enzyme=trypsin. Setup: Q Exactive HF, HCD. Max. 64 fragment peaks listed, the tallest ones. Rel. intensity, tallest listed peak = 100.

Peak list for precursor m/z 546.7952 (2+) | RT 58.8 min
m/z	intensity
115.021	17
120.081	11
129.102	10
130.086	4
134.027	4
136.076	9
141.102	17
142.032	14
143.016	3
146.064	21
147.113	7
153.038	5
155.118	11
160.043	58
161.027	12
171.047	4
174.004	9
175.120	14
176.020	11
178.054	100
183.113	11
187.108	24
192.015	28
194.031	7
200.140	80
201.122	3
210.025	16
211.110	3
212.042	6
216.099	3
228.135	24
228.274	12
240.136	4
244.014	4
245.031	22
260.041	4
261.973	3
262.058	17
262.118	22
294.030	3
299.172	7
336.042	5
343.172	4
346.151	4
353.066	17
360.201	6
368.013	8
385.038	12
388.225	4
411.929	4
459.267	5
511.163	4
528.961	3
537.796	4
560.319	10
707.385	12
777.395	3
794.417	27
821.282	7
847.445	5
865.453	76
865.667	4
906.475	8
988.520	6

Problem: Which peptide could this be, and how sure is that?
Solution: NIASFTVGQR - 99%

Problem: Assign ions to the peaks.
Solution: a2 = 200.140, y8 = 865.453, y7 = 794.417, b2 = 228.135, y1 = 175.120, y6 = 707.385, immonium F = 120.081, y5 = 560.319, b3 = 299.172, y3 = 360.201, y4 = 459.267, y8-H2O = 847.445, y3-NH3 = 343.172, b2-NH3 = 211.110, y7-NH3 = 777.395